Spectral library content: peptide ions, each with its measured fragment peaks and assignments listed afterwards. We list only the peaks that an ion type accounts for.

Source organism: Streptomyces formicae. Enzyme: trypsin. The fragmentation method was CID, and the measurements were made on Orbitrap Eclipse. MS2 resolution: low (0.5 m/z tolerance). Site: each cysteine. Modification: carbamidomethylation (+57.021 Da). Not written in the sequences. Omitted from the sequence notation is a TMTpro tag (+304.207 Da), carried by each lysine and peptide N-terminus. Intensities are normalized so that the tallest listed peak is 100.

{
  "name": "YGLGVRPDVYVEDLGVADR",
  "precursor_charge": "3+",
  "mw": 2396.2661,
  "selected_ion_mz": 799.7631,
  "peaks": [
  {"moz": 475.80, "y": 14, "assignment": "b6++"},
  {"moz": 581.86, "y": 82, "assignment": "b8++"},
  {"moz": 630.37, "y": 100, "assignment": "y6"},
  {"moz": 695.40, "y": 11, "assignment": "b4"},
  {"moz": 712.84, "y": 15, "assignment": "b10++"},
  {"moz": 745.22, "y": 58, "assignment": "y7"},
  {"moz": 746.29, "y": 9, "assignment": "y7 isotope"},
  {"moz": 762.88, "y": 14, "assignment": "b11++"},
  {"moz": 826.94, "y": 10, "assignment": "b12++"},
  {"moz": 875.52, "y": 13, "assignment": "b13-H2O++"},
  {"moz": 884.47, "y": 63, "assignment": "b13++"},
  {"moz": 941.48, "y": 15, "assignment": "b14++"},
  {"moz": 969.95, "y": 18, "assignment": "b15++"},
  {"moz": 1112.57, "y": 73, "assignment": "b18++"},
  {"moz": 1136.55, "y": 16, "assignment": "y10"},
  {"moz": 1137.61, "y": 9, "assignment": "y10 isotope"},
  {"moz": 1235.62, "y": 44, "assignment": "y11"},
  {"moz": 1447.71, "y": 11, "assignment": "y13"}
]
}
Match confidence: firm, 99%

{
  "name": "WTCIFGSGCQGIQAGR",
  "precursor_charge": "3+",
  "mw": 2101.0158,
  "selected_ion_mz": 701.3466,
  "peaks": [
  {"moz": 232.16, "y": 20, "assignment": "y2"},
  {"moz": 303.20, "y": 46, "assignment": "y3"},
  {"moz": 431.23, "y": 100, "assignment": "y4"},
  {"moz": 432.28, "y": 16, "assignment": "y4 isotope"},
  {"moz": 473.78, "y": 17, "assignment": "y9++"},
  {"moz": 491.29, "y": 17, "assignment": "b1"},
  {"moz": 517.24, "y": 14, "assignment": "y10++"},
  {"moz": 544.31, "y": 15, "assignment": "y5"},
  {"moz": 545.68, "y": 33, "assignment": "y11++"},
  {"moz": 592.38, "y": 12, "assignment": "b2"},
  {"moz": 598.29, "y": 27, "assignment": "b8-H2O++"},
  {"moz": 601.34, "y": 58, "assignment": "y6"},
  {"moz": 602.32, "y": 20, "assignment": "y6 isotope"},
  {"moz": 619.33, "y": 46, "assignment": "y12++"},
  {"moz": 687.34, "y": 13, "assignment": "b9++"},
  {"moz": 729.40, "y": 23, "assignment": "y7"},
  {"moz": 742.47, "y": 11, "assignment": "b10-H2O++"},
  {"moz": 752.47, "y": 28, "assignment": "b3"},
  {"moz": 779.83, "y": 57, "assignment": "b11++"},
  {"moz": 836.38, "y": 72, "assignment": "b12++"},
  {"moz": 865.41, "y": 74, "assignment": "b4"},
  {"moz": 889.42, "y": 26, "assignment": "y8"},
  {"moz": 891.40, "y": 12, "assignment": "b13-H2O++"},
  {"moz": 900.41, "y": 26, "assignment": "b13++"},
  {"moz": 935.89, "y": 89, "assignment": "b14++"},
  {"moz": 946.50, "y": 31, "assignment": "y9"},
  {"moz": 947.40, "y": 11, "assignment": "y9 isotope"},
  {"moz": 1012.53, "y": 66, "assignment": "b5"},
  {"moz": 1013.48, "y": 16, "assignment": "b5 isotope"},
  {"moz": 1033.45, "y": 14, "assignment": "y10"},
  {"moz": 1069.52, "y": 21, "assignment": "b6"},
  {"moz": 1090.48, "y": 29, "assignment": "y11"},
  {"moz": 1091.38, "y": 13, "assignment": "y11 isotope"},
  {"moz": 1156.63, "y": 19, "assignment": "b7"}
]
}
Match confidence: firm, 99%

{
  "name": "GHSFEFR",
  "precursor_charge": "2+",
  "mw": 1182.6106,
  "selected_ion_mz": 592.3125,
  "peaks": [
  {"moz": 305.12, "y": 8, "assignment": "y2-NH3"},
  {"moz": 322.20, "y": 73, "assignment": "y2"},
  {"moz": 451.31, "y": 49, "assignment": "y3"},
  {"moz": 452.28, "y": 20, "assignment": "y3 isotope"},
  {"moz": 471.22, "y": 15, "assignment": "a2"},
  {"moz": 499.23, "y": 20, "assignment": "b2"},
  {"moz": 583.31, "y": 42, "assignment": "precursor-H2O++"},
  {"moz": 586.36, "y": 25, "assignment": "b3"},
  {"moz": 862.43, "y": 100, "assignment": "b5"},
  {"moz": 1009.48, "y": 13, "assignment": "b6"}
]
}
Match confidence: good, 95%

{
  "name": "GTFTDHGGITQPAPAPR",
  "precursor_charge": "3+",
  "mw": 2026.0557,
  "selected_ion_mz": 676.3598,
  "peaks": [
  {"moz": 440.25, "y": 17, "assignment": "y4"},
  {"moz": 482.25, "y": 25, "assignment": "b6++"},
  {"moz": 511.26, "y": 33, "assignment": "y5"},
  {"moz": 539.29, "y": 39, "assignment": "b8++"},
  {"moz": 582.37, "y": 32, "assignment": "a3"},
  {"moz": 586.81, "y": 8, "assignment": "b9-H2O++"},
  {"moz": 595.82, "y": 53, "assignment": "b9++"},
  {"moz": 601.26, "y": 18, "assignment": "y12++"},
  {"moz": 608.38, "y": 100, "assignment": "y6"},
  {"moz": 609.38, "y": 49, "assignment": "y6 isotope"},
  {"moz": 646.27, "y": 20, "assignment": "b10++"},
  {"moz": 710.81, "y": 53, "assignment": "b11++"},
  {"moz": 736.41, "y": 19, "assignment": "y7"},
  {"moz": 826.44, "y": 54, "assignment": "b5"},
  {"moz": 827.41, "y": 28, "assignment": "b5 isotope"},
  {"moz": 837.50, "y": 58, "assignment": "y8"},
  {"moz": 950.49, "y": 12, "assignment": "y9"},
  {"moz": 1007.57, "y": 17, "assignment": "y10"},
  {"moz": 1064.62, "y": 38, "assignment": "y11"}
]
}
Match confidence: firm, 99%

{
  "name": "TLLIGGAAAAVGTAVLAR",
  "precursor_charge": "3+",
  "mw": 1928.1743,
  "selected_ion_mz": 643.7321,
  "peaks": [
  {"moz": 246.20, "y": 11, "assignment": "y2"},
  {"moz": 359.23, "y": 13, "assignment": "y3"},
  {"moz": 458.35, "y": 31, "assignment": "y4"},
  {"moz": 459.36, "y": 4, "assignment": "y4 isotope"},
  {"moz": 465.81, "y": 18, "assignment": "b7++"},
  {"moz": 501.35, "y": 32, "assignment": "b2-H2O or b8++"},
  {"moz": 529.32, "y": 14, "assignment": "y5"},
  {"moz": 530.36, "y": 2, "assignment": "y5 isotope"},
  {"moz": 536.86, "y": 64, "assignment": "b9++"},
  {"moz": 572.44, "y": 100, "assignment": "b10++"},
  {"moz": 621.92, "y": 98, "assignment": "b11++"},
  {"moz": 630.43, "y": 25, "assignment": "y6"},
  {"moz": 631.37, "y": 6, "assignment": "y6 isotope"},
  {"moz": 650.39, "y": 5, "assignment": "b12++"},
  {"moz": 669.42, "y": 13, "assignment": "y7-H2O"},
  {"moz": 687.45, "y": 54, "assignment": "y7"},
  {"moz": 688.44, "y": 15, "assignment": "y7 isotope"},
  {"moz": 691.96, "y": 4, "assignment": "b13-H2O++"},
  {"moz": 700.93, "y": 17, "assignment": "b13++"},
  {"moz": 727.47, "y": 49, "assignment": "b14-H2O++ or b4-H2O"},
  {"moz": 736.46, "y": 8, "assignment": "b14++"},
  {"moz": 768.48, "y": 7, "assignment": "y8-H2O"},
  {"moz": 785.98, "y": 33, "assignment": "b15++"},
  {"moz": 786.53, "y": 37, "assignment": "y8"},
  {"moz": 787.51, "y": 5, "assignment": "y8 isotope"},
  {"moz": 839.56, "y": 5, "assignment": "y9-H2O"},
  {"moz": 842.52, "y": 34, "assignment": "b16++"},
  {"moz": 857.53, "y": 14, "assignment": "y9"},
  {"moz": 858.51, "y": 3, "assignment": "y9 isotope"},
  {"moz": 878.02, "y": 13, "assignment": "b17++"},
  {"moz": 928.53, "y": 4, "assignment": "y10"},
  {"moz": 930.60, "y": 2, "assignment": "b7"},
  {"moz": 999.60, "y": 2, "assignment": "y11"}
]
}
Match confidence: firm, 99%